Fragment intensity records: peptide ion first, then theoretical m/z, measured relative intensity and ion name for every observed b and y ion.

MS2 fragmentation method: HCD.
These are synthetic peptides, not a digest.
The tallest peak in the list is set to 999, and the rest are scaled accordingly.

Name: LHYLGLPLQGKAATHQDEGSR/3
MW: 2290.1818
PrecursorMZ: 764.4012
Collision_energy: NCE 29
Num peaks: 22
175.119 158 y1
251.150 999 b2
414.214 536 b3
448.215 122 y4
527.298 85 b4
584.319 61 b5
600.292 49 y11^2
691.301 85 y6
697.403 122 b6
797.900 877 y15^2
828.359 97 y7
854.442 61 y16^2
882.953 512 y17^2
929.407 122 y8
939.495 475 y18^2
1000.444 134 y9
1021.027 877 y19^2
1071.481 219 y10
1199.576 49 y11
1256.598 183 y12
1384.656 49 y13
1594.793 73 y15

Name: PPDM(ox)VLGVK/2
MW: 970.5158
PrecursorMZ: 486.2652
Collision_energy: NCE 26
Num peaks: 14
147.113 370 y1
195.113 30 b2
246.181 50 y2
303.203 110 y3
310.140 50 b3
416.287 50 y4
437.739 999 y8^2
457.175 20 b4
556.244 70 b5
669.328 110 b6
726.349 300 b7
777.417 120 y7
825.417 390 b8
874.470 659 y8

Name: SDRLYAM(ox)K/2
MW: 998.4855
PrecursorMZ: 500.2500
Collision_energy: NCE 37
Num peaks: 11
147.113 450 y1
203.066 30 b2
294.148 120 y2
359.167 250 b3
365.185 70 y3
472.251 150 b4
528.249 30 y4
635.315 480 b5
641.333 30 y5
706.352 999 b6
853.387 100 b7

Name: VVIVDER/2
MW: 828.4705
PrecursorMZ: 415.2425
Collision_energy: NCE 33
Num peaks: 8
175.119 350 y1
199.144 280 b2
304.162 869 y2
312.228 20 b3
419.188 160 y3
518.257 310 y4
631.341 999 y5
730.409 180 y6

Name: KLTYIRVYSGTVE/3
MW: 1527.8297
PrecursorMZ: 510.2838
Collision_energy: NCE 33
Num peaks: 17
148.060 999 y1
242.186 70 b2
247.129 160 y2
343.234 30 b3
437.779 10 b7^2
506.297 20 b4
519.311 40 b8^2
562.827 40 b9^2
591.338 140 b10^2
641.861 380 b11^2
691.396 40 b12^2
775.482 10 b6
874.551 20 b7
1023.547 90 y9
1037.614 10 b8
1181.668 50 b10
1282.715 90 b11

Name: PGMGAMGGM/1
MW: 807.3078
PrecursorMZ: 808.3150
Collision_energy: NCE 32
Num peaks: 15
150.058 60 y1
155.081 300 b2
207.080 60 y2
264.101 140 y3
286.122 270 b3
343.143 360 b4
395.142 210 y4
414.181 999 b5
466.179 30 y5
523.200 60 y6
545.221 290 b6
602.242 70 b7
654.241 80 y7
659.264 80 b8
711.262 70 y8

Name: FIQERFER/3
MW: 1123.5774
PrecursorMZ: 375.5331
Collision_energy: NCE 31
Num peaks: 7
175.119 360 y1
304.162 130 y2
368.690 100 y5^2
432.720 989 y6^2
451.230 80 y3
489.262 999 y7^2
821.430 40 b6

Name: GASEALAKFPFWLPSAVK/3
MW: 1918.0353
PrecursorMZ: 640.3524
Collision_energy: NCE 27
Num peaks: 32
129.066 140 b2
147.113 100 y1
216.098 130 b3
246.181 40 y2
251.155 60 y5^2
307.697 50 y6^2
345.140 60 b4
404.250 30 y4
416.178 110 b5
486.761 60 b10^2
501.303 999 y5
522.797 380 y9^2
529.262 100 b6
596.332 120 y10^2
600.299 100 b7
614.387 410 y6
653.335 110 b12^2
660.379 190 y11^2
695.898 519 y12^2
709.877 40 b13^2
728.394 40 b8
752.440 569 y13^2
787.958 899 y14^2
800.466 619 y7
852.480 200 y15^2
875.462 310 b9
895.996 280 y16^2
947.535 130 y8
1044.588 609 y9
1119.583 140 b11
1191.656 180 y10
1319.751 30 y11